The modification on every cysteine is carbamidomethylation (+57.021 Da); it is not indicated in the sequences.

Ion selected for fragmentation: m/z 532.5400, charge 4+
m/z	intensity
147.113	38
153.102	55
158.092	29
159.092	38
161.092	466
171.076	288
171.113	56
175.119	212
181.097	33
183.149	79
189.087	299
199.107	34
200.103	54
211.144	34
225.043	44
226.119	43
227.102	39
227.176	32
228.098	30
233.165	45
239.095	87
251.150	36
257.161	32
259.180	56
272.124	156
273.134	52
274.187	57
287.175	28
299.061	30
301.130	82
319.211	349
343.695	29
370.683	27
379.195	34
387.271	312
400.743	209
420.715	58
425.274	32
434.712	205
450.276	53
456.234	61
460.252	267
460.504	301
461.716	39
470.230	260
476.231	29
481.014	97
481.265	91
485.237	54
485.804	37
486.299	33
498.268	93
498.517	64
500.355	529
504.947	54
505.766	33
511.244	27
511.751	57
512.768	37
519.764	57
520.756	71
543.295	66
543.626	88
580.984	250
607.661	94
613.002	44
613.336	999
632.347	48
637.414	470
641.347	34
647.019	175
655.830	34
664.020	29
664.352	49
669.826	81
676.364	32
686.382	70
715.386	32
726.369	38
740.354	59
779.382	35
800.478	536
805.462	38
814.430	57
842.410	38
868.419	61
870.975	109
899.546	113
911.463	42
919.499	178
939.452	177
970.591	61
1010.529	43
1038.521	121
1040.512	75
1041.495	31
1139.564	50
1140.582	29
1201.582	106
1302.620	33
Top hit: TSTPLDREEQAVYHLLVR, confident
Modifications: none | Formula: C93H151N27O30 | Mass error: +8.9 ppm | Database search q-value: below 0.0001 | Source protein: Protocadherin Fat 1 (FAT1, Q14517) | Protein's organism: Homo sapiens | Observed mass: 2126.131 Da
Peaks accounted for: 158.09 is y_1-NH3, 161.09 is a_2, 171.08 is b_2-H2O, 171.11 is int. AV, 175.12 is y_1, 181.10 is int. TP-H2O, 183.15 is int. PL-CO, 189.09 is b_2, 199.11 is int. TP, 200.10 is int. QA, 211.14 is int. PL, 227.18 is int. LL, 251.15 is int. HL, 257.16 is y_2-NH3, 272.12 is b_3-H2O, 273.13 is int. YH-CO, 274.19 is y_2, 301.13 is int. YH, 319.21 is y_5²⁺, 387.27 is y_3, 400.74 is y_6²⁺, 450.28 is y_7²⁺, 460.25 is y_15⁴⁺, 460.50 is y_15⁴⁺ isotope, 500.36 is y_4, 504.95 is y_12³⁺, 543.30 is y_13³⁺, 543.63 is y_13³⁺ isotope, 580.98 is y_14³⁺, 613.34 is y_15³⁺, 637.41 is y_5, 647.02 is y_16³⁺, 740.35 is int. PLDREE, 800.48 is y_6, 814.43 is y_13²⁺, 870.98 is y_14²⁺, 899.55 is y_7, 919.50 is y_15²⁺, 970.59 is y_8

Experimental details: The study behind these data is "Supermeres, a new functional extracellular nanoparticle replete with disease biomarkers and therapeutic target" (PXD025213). This one is from Homo sapiens. The protein sample was treated with trypsin for digestion. Acquired on Q Exactive Plus with HCD.